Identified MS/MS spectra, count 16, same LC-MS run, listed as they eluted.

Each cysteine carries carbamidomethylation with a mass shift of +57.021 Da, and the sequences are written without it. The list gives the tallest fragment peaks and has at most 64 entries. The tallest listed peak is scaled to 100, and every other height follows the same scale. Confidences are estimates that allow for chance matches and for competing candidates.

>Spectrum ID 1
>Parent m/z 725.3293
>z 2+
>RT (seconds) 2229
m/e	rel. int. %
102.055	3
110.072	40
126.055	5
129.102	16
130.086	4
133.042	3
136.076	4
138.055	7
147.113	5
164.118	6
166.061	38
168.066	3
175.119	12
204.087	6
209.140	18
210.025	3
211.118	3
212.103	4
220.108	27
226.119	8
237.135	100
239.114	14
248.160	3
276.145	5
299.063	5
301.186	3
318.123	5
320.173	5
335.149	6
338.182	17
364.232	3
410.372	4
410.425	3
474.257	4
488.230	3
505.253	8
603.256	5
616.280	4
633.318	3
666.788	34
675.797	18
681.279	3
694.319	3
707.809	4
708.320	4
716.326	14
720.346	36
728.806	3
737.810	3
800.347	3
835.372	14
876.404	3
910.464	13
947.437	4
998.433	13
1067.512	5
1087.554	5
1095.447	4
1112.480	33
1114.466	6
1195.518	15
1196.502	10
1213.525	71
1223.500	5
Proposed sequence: VHTNYDSQGICR
Confidence: near certain, 99%
Modifications: only the fixed ones; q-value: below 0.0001
Annotated peaks: 175.119 is y1, 335.149 is y2, 505.253 is y4, 633.318 is y5, 720.346 is y6, 835.372 is y7, 998.433 is y8, 1112.480 is y9, 1213.525 is y10, 675.797 is y11(2+), 237.135 is b2, 338.182 is b3, 318.123 is y2-NH3, 488.230 is y4-NH3, 1095.447 is y9-NH3, 1195.518 is y10-H2O, 1196.502 is y10-NH3, 666.788 is y11-H2O(2+), 320.173 is b3-H2O, 209.140 is a2, 716.326 is precursor-H2O(2+), 211.118 is int HT-CO, 239.114 is int HT, 110.072 is immonium H, 133.042 is immonium C(cam), 136.076 is immonium Y

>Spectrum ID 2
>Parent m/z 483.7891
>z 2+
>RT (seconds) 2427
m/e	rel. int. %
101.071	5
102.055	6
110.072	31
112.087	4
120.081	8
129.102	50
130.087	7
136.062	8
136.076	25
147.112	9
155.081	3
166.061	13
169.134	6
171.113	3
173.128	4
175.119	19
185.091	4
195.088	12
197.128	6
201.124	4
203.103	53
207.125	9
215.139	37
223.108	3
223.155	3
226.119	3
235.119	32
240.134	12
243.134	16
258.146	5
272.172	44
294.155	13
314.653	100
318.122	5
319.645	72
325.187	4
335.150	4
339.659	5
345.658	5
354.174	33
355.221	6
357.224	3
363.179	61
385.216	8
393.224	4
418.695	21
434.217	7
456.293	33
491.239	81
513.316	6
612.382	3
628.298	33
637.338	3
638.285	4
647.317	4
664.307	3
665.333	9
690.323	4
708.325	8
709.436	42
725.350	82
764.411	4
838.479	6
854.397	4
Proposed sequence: KEPVQLPR
Confidence: very likely, 90%
Modifications: none; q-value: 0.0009
Annotated peaks: 175.119 is y1, 272.172 is y2, 513.316 is y4, 612.382 is y5, 709.436 is y6, 355.221 is y6(2+), 838.479 is y7, 258.146 is b2, 240.134 is b2-H2O, 101.071 is immonium Q, 102.055 is immonium E, 112.087 is immonium R-NH3

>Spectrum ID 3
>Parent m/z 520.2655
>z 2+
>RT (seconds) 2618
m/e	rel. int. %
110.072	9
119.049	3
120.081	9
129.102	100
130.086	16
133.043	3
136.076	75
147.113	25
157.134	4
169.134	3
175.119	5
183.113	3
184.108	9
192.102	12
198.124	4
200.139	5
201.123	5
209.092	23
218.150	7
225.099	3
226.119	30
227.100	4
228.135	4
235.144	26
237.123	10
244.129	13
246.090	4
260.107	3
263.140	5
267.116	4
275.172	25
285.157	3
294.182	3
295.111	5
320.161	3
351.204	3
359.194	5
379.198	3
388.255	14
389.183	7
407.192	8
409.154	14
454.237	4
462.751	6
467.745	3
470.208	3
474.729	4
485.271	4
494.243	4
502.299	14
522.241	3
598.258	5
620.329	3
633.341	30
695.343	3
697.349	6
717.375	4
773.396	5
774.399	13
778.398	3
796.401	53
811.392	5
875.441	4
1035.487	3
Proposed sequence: DKYMNIGAK
Confidence: near certain, 99%
Modifications: none; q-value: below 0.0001
Annotated peaks: 147.113 is y1, 218.150 is y2, 275.172 is y3, 388.255 is y4, 502.299 is y5, 633.341 is y6, 796.401 is y7, 462.751 is y8(2+), 244.129 is b2, 407.192 is b3, 129.102 is y1-H2O, 130.086 is y1-NH3, 200.139 is y2-H2O, 201.123 is y2-NH3, 485.271 is y5-NH3, 454.237 is y8-NH3(2+), 226.119 is b2-H2O, 227.100 is b2-NH3, 389.183 is b3-H2O, 379.198 is a3, 228.135 is int NI, 246.090 is int MN, 267.116 is int YM-CO, 285.157 is int NIG, 295.111 is int YM, 409.154 is int YMN, 522.241 is int YMNI, 136.076 is immonium Y

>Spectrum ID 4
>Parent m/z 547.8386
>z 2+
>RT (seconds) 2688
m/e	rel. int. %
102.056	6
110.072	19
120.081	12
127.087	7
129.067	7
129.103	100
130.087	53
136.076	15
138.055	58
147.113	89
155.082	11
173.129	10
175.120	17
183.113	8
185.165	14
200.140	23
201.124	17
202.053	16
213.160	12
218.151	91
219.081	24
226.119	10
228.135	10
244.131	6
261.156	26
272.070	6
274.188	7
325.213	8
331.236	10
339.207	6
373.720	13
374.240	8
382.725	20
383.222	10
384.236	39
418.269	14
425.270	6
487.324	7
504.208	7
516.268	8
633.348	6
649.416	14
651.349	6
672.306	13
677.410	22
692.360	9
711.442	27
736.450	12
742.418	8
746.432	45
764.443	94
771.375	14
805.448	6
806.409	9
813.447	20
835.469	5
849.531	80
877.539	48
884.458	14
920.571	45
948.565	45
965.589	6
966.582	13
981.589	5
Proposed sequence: INRPPVSIAK
Confidence: near certain, 99%
Modifications: none; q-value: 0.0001
Annotated peaks: 147.113 is y1, 218.151 is y2, 331.236 is y3, 418.269 is y4, 711.442 is y7, 981.589 is y9, 228.135 is b2, 384.236 is b3, 677.410 is b6, 339.207 is b6(2+), 764.443 is b7, 382.725 is b7(2+), 948.565 is b9, 129.103 is y1-H2O, 130.087 is y1-NH3, 201.124 is y2-NH3, 849.531 is y8-H2O, 425.270 is y8-H2O(2+), 746.432 is b7-H2O, 373.720 is b7-H2O(2+), 200.140 is a2, 649.416 is a6, 736.450 is a7, 920.571 is a9

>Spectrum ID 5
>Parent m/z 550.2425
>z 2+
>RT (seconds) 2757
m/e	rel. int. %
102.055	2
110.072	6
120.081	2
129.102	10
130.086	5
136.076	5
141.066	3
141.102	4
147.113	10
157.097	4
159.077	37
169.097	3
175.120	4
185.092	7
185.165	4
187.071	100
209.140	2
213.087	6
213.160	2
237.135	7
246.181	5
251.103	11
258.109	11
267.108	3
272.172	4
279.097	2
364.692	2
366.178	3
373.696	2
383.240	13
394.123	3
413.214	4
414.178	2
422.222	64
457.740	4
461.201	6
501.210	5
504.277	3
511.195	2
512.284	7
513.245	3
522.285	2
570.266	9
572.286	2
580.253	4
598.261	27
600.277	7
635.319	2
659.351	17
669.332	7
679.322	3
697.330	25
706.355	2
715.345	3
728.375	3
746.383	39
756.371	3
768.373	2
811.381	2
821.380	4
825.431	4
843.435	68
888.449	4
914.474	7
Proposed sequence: DYDAMGAQTK
Confidence: very likely, 90%
Modifications: none; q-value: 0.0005
Annotated peaks: 147.113 is y1, 504.277 is y5, 635.319 is y6, 706.355 is y7, 821.380 is y8, 279.097 is b2, 394.123 is b3, 129.102 is y1-H2O, 130.086 is y1-NH3, 251.103 is a2, 136.076 is immonium Y

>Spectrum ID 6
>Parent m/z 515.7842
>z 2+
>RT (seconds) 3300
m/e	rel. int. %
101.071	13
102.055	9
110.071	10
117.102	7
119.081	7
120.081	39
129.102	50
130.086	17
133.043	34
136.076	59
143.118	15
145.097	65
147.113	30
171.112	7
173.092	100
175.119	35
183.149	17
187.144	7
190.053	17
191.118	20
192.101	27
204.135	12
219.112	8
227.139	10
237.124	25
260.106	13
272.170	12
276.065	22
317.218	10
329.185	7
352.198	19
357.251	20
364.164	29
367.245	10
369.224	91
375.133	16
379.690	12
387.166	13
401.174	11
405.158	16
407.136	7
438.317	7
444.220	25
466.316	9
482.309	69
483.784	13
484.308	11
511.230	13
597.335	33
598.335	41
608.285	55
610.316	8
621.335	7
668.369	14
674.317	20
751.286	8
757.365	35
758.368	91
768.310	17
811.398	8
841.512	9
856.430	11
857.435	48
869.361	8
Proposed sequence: [Acetyl]-M[Oxidation]DKLQPIK
Confidence: very likely, 90%
Modifications: acetylation on the N-terminus and oxidation on M1; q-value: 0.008
Annotated peaks: 147.113 is y1, 357.251 is y3, 841.512 is y7, 190.053 is b1, 674.317 is b5, 129.102 is y1-H2O, 130.086 is y1-NH3, 610.316 is b5-CH4SO, 483.784 is precursor-CH4SO(2+), 101.071 is immonium Q
Another precursor seems to contribute: TAVCDIPPR/2 at m/z 514.76, with 173.092 is b2, 175.119 is y1, 272.170 is y2, 369.224 is y3, 482.309 is y4, 597.335 is y5, 757.365 is y6, 856.430 is y7

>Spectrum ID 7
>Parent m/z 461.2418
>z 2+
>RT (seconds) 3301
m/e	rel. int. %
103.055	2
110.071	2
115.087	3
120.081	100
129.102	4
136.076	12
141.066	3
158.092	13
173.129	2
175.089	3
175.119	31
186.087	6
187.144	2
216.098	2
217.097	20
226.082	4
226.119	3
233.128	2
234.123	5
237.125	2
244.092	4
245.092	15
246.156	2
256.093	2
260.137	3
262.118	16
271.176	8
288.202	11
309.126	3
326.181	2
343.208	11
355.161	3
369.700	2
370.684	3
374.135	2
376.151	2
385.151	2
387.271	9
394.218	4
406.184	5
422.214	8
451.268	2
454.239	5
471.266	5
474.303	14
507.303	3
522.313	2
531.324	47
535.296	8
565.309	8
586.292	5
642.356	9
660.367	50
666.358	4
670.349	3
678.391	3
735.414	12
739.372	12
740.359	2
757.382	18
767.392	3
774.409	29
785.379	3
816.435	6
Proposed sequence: FNEGSVIR
Confidence: near certain, 99%
Modifications: none; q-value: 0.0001
Annotated peaks: 175.119 is y1, 288.202 is y2, 387.271 is y3, 474.303 is y4, 531.324 is y5, 660.367 is y6, 774.409 is y7, 262.118 is b2, 158.092 is y1-NH3, 271.176 is y2-NH3, 642.356 is y6-H2O, 757.382 is y7-NH3, 245.092 is b2-NH3, 374.135 is b3-NH3, 234.123 is a2, 216.098 is int NE-CO, 226.082 is int NE-H2O, 244.092 is int NE, 120.081 is immonium F
Another precursor seems to contribute: GGGHILPYDQPAR/3 at m/z 460.91, with 246.156 is y2, 343.208 is y3, 422.214 is b5, 471.266 is y4, 535.296 is b6, 586.292 is y5

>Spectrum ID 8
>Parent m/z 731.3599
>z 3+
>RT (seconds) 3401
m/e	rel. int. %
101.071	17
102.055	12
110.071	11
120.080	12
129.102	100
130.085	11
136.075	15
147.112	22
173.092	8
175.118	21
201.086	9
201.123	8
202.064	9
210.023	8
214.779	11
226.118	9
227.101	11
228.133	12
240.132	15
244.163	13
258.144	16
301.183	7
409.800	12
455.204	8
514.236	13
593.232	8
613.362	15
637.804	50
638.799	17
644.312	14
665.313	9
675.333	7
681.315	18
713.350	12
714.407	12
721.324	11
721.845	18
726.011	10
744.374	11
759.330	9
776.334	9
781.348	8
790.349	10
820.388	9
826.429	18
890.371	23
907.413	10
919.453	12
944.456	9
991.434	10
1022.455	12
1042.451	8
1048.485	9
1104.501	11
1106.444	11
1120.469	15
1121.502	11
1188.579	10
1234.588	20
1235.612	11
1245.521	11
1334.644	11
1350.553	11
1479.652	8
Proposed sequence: IRNEMMDTETEKTPLQQK
Confidence: very likely, 90%
Modifications: none; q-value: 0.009
Annotated peaks: 147.112 is y1, 613.362 is y5, 714.407 is y6, 644.312 is b5, 890.371 is b7, 991.434 is b8, 1120.469 is b9, 1350.553 is b11, 790.349 is b13(2+), 129.102 is y1-H2O, 130.085 is y1-NH3, 258.144 is y2-NH3, 781.348 is b13-H2O(2+), 101.071 is immonium Q, 102.055 is immonium E
Another precursor seems to contribute: VSPEEVVKCEER/2 at m/z 730.86, with 175.118 is y1, 593.232 is y4, 721.324 is y5, 820.388 is y6, 919.453 is y7

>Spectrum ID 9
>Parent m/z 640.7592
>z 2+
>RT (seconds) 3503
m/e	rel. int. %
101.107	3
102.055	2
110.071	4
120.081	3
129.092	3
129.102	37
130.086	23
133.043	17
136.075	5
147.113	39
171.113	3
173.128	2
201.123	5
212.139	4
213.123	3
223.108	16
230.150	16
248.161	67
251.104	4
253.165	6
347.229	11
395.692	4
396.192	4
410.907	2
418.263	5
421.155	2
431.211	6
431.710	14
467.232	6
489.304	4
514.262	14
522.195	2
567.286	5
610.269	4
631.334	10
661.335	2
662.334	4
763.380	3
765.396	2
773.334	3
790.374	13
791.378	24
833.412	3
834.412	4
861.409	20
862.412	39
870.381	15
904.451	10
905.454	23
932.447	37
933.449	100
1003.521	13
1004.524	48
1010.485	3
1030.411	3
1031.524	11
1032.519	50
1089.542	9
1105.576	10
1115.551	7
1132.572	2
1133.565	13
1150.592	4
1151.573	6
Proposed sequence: SYCPYCTMAK
Confidence: very likely, 90%
Modifications: only the fixed ones; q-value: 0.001
Annotated peaks: 147.113 is y1, 610.269 is y5, 773.334 is y6, 870.381 is y7, 1030.411 is y8, 251.104 is b2, 129.102 is y1-H2O, 130.086 is y1-NH3, 201.123 is y2-NH3, 223.108 is a2, 101.107 is immonium K, 133.043 is immonium C(cam), 136.075 is immonium Y

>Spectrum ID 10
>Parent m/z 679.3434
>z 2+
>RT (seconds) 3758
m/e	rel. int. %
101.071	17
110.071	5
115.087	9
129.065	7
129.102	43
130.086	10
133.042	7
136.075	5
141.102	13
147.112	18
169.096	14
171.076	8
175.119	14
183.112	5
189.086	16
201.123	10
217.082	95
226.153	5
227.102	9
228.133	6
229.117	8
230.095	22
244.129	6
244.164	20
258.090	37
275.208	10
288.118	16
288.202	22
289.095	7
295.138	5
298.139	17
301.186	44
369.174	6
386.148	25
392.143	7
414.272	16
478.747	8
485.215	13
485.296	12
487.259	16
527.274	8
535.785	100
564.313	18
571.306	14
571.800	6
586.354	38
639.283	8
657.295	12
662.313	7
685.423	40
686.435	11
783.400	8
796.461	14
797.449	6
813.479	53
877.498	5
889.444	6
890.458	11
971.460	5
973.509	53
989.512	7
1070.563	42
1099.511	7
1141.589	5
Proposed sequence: TDAPCQVTAIGPK
Confidence: near certain, 99%
Modifications: only the fixed ones; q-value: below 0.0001
Annotated peaks: 147.112 is y1, 244.164 is y2, 301.186 is y3, 414.272 is y4, 586.354 is y6, 685.423 is y7, 813.479 is y8, 973.509 is y9, 487.259 is y9(2+), 1070.563 is y10, 535.785 is y10(2+), 571.306 is y11(2+), 217.082 is b2, 288.118 is b3, 129.102 is y1-H2O, 130.086 is y1-NH3, 226.153 is y2-H2O, 796.461 is y8-NH3, 478.747 is y9-NH3(2+), 527.274 is y10-NH3(2+), 189.086 is a2, 141.102 is int AP-CO, 169.096 is int AP, 183.112 is int VT-H2O, 201.123 is int VT, 228.133 is int QV, 230.095 is int PC-CO, 258.090 is int PC, 289.095 is int CQ, 386.148 is int PCQ, 485.215 is int PCQV, 101.071 is immonium Q, 133.042 is immonium C(cam)

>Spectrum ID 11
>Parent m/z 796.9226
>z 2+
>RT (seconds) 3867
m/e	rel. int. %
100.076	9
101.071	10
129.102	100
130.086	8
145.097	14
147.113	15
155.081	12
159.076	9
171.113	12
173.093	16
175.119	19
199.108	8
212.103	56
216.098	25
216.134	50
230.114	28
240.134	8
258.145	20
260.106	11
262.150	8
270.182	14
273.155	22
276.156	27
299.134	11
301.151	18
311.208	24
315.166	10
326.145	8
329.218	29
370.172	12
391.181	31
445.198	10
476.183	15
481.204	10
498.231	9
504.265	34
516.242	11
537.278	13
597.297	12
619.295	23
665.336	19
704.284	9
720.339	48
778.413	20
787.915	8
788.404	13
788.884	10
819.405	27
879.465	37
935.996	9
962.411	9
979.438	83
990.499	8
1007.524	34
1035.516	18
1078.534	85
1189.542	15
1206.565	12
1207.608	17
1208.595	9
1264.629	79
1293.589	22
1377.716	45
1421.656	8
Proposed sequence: SKLGEAQTLQQFSR
Confidence: near certain, 99%
Modifications: none; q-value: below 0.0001
Annotated peaks: 175.119 is y1, 262.150 is y2, 537.278 is y4, 665.336 is y5, 778.413 is y6, 879.465 is y7, 1007.524 is y8, 504.265 is y8(2+), 1207.608 is y10, 1264.629 is y11, 1377.716 is y12, 216.134 is b2, 329.218 is b3, 990.499 is y8-NH3, 199.108 is b2-NH3, 311.208 is b3-H2O, 787.915 is precursor-H2O(2+), 788.404 is precursor-NH3(2+), 101.071 is immonium Q
Another precursor seems to contribute: ATGASQVCVTDIDEK/2 at m/z 797.38, with 147.113 is y1, 173.093 is b2, 230.114 is b3, 276.156 is y2, 301.151 is b4, 391.181 is y3, 516.242 is b6, 619.295 is y5, 720.339 is y6, 819.405 is y7, 979.438 is y8, 1206.565 is y10, 1421.656 is y13

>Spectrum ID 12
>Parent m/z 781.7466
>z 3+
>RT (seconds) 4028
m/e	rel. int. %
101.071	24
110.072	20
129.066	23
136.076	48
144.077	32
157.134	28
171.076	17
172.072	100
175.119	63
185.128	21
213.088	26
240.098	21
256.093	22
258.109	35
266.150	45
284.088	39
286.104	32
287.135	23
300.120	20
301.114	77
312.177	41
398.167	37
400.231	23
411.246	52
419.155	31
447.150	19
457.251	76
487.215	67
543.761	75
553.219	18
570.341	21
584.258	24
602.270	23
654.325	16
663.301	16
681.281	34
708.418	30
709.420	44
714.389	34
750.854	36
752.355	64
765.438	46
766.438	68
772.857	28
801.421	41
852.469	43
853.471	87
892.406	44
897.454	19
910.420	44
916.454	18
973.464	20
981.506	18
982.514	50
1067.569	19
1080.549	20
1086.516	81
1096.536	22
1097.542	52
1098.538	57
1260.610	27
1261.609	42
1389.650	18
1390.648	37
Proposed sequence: ALLNNSHLYHLAVDKDLHNR
Confidence: very likely, 90%
Modifications: none; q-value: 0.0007
Annotated peaks: 175.119 is y1, 897.454 is y7, 1067.569 is y9, 185.128 is b2, 157.134 is a2, 110.072 is immonium H, 136.076 is immonium Y

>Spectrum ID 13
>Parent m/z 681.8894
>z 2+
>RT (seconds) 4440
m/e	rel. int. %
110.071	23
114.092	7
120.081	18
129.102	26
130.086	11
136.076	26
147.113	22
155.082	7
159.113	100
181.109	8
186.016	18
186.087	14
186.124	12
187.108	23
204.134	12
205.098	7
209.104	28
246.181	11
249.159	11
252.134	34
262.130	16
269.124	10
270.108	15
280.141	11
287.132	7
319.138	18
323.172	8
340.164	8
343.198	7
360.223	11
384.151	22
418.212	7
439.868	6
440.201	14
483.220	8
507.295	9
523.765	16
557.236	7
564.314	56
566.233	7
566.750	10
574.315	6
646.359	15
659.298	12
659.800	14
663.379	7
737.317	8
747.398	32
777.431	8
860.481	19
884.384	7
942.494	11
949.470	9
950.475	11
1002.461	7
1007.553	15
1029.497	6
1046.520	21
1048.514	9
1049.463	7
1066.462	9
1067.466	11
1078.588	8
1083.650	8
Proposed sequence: HAAPVISIGVVDGK
Confidence: very likely, 90%
Modifications: none; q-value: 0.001
Annotated peaks: 147.113 is y1, 204.134 is y2, 574.315 is y6, 1083.650 is y11, 209.104 is b2, 280.141 is b3, 129.102 is y1-H2O, 130.086 is y1-NH3, 186.124 is y2-H2O, 187.108 is y2-NH3, 262.130 is b3-H2O, 181.109 is a2, 110.071 is immonium H
Another precursor seems to contribute: GQTAFITGGGTGLGK/2 at m/z 682.86, with 186.087 is b2, 747.398 is y9, 860.481 is y10, 1007.553 is y11, 1048.514 is b12, 1078.588 is y12

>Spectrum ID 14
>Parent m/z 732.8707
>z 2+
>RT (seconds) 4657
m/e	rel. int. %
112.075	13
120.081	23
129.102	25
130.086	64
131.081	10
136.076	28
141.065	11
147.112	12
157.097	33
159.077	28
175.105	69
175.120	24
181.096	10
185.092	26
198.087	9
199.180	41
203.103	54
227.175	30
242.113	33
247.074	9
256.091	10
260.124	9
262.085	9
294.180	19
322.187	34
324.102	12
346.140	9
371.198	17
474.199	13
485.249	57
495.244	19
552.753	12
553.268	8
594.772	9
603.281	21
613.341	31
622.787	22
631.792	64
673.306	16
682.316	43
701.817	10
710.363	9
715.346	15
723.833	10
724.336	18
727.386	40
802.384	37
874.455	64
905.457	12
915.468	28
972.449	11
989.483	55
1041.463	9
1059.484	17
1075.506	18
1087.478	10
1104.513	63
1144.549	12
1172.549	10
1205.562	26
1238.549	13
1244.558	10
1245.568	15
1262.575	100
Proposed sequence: LLYCISCAIHSK
Confidence: near certain, 99%
Modifications: only the fixed ones; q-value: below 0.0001
Annotated peaks: 147.112 is y1, 371.198 is y3, 715.346 is y6, 802.384 is y7, 915.468 is y8, 1075.506 is y9, 1238.549 is y10, 227.175 is b2, 129.102 is y1-H2O, 130.086 is y1-NH3, 199.180 is a2, 136.076 is immonium Y

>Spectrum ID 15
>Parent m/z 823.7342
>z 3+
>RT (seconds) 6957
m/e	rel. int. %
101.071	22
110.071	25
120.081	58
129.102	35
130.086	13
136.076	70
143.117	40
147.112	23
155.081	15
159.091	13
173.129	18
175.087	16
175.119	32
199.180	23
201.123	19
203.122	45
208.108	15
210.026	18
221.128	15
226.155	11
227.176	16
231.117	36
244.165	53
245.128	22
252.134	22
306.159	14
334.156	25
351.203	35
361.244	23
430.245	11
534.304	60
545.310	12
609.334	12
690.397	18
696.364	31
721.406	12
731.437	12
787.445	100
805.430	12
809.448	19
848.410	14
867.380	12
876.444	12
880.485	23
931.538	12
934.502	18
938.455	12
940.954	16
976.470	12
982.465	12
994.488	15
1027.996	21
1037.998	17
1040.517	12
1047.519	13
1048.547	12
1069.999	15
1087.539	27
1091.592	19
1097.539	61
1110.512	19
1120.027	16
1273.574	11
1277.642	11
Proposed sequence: FLHEPTEAQGYVGCALSSTVFR
Confidence: very likely, 90%
Modifications: only the fixed ones; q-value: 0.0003
Annotated peaks: 175.119 is y1, 609.334 is y5, 696.364 is y6, 809.448 is y7, 880.485 is y8, 1040.517 is y9, 1097.539 is y10, 1110.512 is b10, 1273.574 is b11, 101.071 is immonium Q, 110.071 is immonium H, 120.081 is immonium F, 136.076 is immonium Y

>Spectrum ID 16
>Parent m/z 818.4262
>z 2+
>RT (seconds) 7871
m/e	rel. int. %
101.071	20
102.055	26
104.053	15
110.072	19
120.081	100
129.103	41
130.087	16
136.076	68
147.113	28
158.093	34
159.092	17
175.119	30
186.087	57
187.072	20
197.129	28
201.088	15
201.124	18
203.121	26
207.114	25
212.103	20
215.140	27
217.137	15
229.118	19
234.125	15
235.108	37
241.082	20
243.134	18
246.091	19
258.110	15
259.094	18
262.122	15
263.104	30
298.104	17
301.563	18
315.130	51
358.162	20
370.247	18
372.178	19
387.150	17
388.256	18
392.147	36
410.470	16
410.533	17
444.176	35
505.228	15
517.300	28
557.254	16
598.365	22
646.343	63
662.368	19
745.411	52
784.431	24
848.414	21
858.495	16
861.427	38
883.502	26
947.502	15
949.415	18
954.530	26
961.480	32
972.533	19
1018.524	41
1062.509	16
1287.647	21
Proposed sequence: FDEILAVADGIM[Oxidation]VAR
Confidence: near certain, 99%
Modifications: oxidation on M12; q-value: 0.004
Annotated peaks: 175.119 is y1, 662.368 is y6, 947.502 is y9, 1018.524 is y10, 263.104 is b2, 392.147 is b3, 505.228 is b4, 158.093 is y1-NH3, 598.365 is y6-CH4SO, 784.431 is y8-CH4SO, 883.502 is y9-CH4SO, 235.108 is a2, 358.162 is int DEI, 102.055 is immonium E, 104.053 is immonium M, 120.081 is immonium F

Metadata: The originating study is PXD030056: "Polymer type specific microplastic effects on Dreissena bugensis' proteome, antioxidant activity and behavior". Source species: Dreissena rostriformis bugensis. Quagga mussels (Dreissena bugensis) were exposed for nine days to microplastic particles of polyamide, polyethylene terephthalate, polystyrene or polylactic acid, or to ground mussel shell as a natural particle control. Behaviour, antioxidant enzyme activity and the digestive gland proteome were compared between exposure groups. Sample details: material: digestive gland. Proteolytic enzyme: trypsin. MS instrument: Q Exactive HF-X.